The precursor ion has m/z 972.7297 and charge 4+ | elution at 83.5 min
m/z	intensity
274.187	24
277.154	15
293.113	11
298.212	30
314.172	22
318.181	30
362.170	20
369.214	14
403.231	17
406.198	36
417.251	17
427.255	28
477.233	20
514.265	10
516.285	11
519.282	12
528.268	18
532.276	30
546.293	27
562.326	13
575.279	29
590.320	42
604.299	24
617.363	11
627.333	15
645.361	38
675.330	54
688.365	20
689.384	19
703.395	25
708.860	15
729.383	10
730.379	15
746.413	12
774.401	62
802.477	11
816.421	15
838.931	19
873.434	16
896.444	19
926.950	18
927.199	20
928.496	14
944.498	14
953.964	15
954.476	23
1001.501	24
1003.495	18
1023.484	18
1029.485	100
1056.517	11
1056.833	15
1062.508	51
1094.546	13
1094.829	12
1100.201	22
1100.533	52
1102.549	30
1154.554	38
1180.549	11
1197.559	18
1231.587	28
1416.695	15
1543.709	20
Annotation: nothing assigned
Suggested sequence: not identified
Precursor neutral mass: 3886.890 Da

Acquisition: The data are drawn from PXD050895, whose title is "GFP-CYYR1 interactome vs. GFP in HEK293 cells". Sample: Homo sapiens. Sample details: strain: HEK293; material: cell lysate; extract: GFP-Trap affinity pull-down. Digestion was done with trypsin. Data were collected with HCD fragmentation on Q Exactive HF-X.